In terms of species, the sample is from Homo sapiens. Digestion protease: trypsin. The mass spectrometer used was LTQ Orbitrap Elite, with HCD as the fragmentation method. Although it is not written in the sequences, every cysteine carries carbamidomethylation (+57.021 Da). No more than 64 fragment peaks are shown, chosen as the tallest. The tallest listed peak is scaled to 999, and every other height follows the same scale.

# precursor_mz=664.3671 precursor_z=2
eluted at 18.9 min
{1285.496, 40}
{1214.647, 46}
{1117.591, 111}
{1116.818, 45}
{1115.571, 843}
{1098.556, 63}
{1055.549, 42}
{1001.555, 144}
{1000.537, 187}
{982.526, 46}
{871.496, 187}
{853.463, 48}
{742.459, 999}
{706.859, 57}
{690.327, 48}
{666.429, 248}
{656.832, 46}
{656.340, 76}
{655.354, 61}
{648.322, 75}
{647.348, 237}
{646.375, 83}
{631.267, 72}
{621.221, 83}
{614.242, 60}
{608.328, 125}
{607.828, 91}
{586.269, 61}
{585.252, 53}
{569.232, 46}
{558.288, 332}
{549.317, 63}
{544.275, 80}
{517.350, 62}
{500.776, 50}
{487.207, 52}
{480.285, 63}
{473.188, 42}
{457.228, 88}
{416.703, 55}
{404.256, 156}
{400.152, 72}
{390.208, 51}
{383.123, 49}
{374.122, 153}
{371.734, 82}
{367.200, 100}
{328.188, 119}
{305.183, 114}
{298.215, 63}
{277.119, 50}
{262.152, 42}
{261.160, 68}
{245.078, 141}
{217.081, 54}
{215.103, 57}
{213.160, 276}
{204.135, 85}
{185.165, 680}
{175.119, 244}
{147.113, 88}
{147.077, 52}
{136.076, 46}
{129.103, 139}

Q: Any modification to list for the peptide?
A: No modifications to list.

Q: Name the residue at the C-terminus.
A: R = arginine.

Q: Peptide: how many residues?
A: Peptide length = 11 residues.

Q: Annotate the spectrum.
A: 175.119 -> y1 | 185.165 -> a2 | 213.160 -> b2 | 215.103 -> internal VD | 217.081 -> internal DE-CO | 245.078 -> internal DE | 328.188 -> b3 | 371.734 -> y6^2+ | 374.122 -> internal DEE | 404.256 -> y3 | 457.228 -> b4 | 473.188 -> internal VDEE | 500.776 -> y8^2+ | 517.350 -> y4 | 558.288 -> y9^2+ | 586.269 -> b5 | 607.828 -> y10^2+ | 608.328 -> y10^2+ M+1 | 655.354 -> prec-H2O^2+ | 742.459 -> y6 | 871.496 -> y7 | 982.526 -> y8-H2O | 1000.537 -> y8 | 1098.556 -> y9-NH3 | 1115.571 -> y9 | 1214.647 -> y10

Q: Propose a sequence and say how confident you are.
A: LVDEEPQLTKR - firm, 99%

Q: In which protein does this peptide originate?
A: ATP-binding cassette sub-family F member 2 (ABCF2, Q9UG63), residues 609 to 619.

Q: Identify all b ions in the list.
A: b2, b3, b4 and b5.

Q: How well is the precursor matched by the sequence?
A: We calculate m/z 664.3644, so the error is +4.0 ppm.

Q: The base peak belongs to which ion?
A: It is y6 at m/z 742.459: the last 6 residues (PQLTKR), charge 1+.